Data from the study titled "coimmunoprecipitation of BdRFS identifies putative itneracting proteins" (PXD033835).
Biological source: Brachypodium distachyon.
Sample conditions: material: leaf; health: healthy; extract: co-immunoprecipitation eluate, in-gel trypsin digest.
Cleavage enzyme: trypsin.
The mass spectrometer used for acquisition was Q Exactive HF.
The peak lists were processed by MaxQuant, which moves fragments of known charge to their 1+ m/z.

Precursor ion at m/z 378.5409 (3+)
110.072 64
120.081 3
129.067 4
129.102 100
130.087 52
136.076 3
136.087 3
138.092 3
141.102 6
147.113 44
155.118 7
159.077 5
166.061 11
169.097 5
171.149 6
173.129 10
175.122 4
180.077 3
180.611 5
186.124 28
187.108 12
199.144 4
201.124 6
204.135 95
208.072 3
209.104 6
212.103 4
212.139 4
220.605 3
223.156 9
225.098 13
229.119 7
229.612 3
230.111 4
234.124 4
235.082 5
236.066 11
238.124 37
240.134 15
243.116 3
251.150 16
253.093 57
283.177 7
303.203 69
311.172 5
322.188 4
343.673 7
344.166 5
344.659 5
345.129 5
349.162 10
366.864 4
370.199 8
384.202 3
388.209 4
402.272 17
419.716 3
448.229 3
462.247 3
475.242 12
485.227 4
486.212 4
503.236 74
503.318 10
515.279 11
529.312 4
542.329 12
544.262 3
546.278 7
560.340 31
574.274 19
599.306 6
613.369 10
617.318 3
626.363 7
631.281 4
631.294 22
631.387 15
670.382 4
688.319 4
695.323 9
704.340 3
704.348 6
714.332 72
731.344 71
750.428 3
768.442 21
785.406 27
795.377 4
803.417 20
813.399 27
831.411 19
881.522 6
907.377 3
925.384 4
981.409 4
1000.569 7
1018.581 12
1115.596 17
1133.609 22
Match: DHIHAGTVVGK (0.99)
Molecular formula: C49H80N16O15
Theoretical neutral mass: 1132.5989 Da
Mass error: +1.7 ppm
Share of listed intensity explained: 71%
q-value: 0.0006
Measured neutral mass: 1132.601 Da
Residues whose order the peaks leave open: none
Annotation: y1 at 147.113 | y2 at 204.135 | y3 at 303.203 | y4 at 402.272 | y5 at 503.318 | y6 at 560.340 | y8 at 768.442 | y9 at 881.522 | y10 at 1018.581 | b2 at 253.093 | b4 at 503.236 | b5 at 574.274 | b6 at 631.294 | b8 at 831.411 | y1-18 at 129.102 | y1-17 at 130.087 | y2-18 at 186.124 | y2-17 at 187.108 | y6-18 at 542.329 | y7-18 at 613.369 | y8-18 at 750.428 | y10-18 at 1000.569 | b2-18 at 235.082 | b4-18 at 485.227 | b4-18^2+ at 243.116 | b7-18 at 714.332 | b8-18 at 813.399 | a2 at 225.098 | a4 at 475.242 | a5 at 546.278 | a8 at 803.417 | prec at 1133.609 | internal AG at 129.067 | internal GT at 159.077 | internal VV-28 at 171.149 | internal TV-28 at 173.129 | internal VV at 199.144 | internal TV at 201.124 | internal HA at 209.104 | internal HI-28 at 223.156 | internal HI at 251.150 | internal IHA at 322.188 | internal HIH at 388.209 | immonium H at 110.072